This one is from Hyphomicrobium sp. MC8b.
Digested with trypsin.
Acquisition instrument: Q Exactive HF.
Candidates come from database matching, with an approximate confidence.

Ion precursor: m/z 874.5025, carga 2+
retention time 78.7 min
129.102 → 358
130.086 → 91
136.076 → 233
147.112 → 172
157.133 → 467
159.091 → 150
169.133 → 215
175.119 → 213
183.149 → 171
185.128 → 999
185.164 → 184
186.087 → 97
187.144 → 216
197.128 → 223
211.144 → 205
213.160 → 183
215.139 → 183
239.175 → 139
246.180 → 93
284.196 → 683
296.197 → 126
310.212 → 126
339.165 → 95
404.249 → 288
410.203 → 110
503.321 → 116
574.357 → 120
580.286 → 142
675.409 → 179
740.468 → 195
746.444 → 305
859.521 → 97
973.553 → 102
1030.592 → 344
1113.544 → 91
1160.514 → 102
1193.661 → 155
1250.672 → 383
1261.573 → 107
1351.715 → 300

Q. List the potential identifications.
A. AIVLTGYGNIATAVSAVK
How sure: 0.99
Competing matches: none close

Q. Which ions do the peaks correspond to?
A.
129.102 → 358 y(1)-H2O
130.086 → 91 y(1)-NH3
136.076 → 233 immonium Y
147.112 → 172 y(1)
157.133 → 467 a(2)
159.091 → 150 unassigned
169.133 → 215 unassigned
175.119 → 213 unassigned
183.149 → 171 unassigned
185.128 → 999 b(2)
185.164 → 184 IV-CO internal
186.087 → 97 unassigned
187.144 → 216 LT-CO internal
197.128 → 223 LT-H2O internal
211.144 → 205 unassigned
213.160 → 183 IV internal
215.139 → 183 LT internal
239.175 → 139 unassigned
246.180 → 93 y(2)
284.196 → 683 b(3)
296.197 → 126 unassigned
310.212 → 126 unassigned
339.165 → 95 unassigned
404.249 → 288 y(4)
410.203 → 110 unassigned
503.321 → 116 y(5)
574.357 → 120 y(6)
580.286 → 142 unassigned
675.409 → 179 y(7)
740.468 → 195 unassigned
746.444 → 305 y(8)
859.521 → 97 y(9)
973.553 → 102 y(10)
1030.592 → 344 y(11)
1113.544 → 91 unassigned
1160.514 → 102 unassigned
1193.661 → 155 y(12)
1250.672 → 383 y(13)
1261.573 → 107 unassigned
1351.715 → 300 y(14)

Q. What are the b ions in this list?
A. b2 and b3.

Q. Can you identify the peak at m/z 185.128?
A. m/z 185.128 is b(2): the first 2 residues (AI), charge 1+.

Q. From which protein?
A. Two-component system, response regulator RegA (SAMN04488557_0031, A0A1I7MTG7, Hyphomicrobium facile), residues 91 to 108.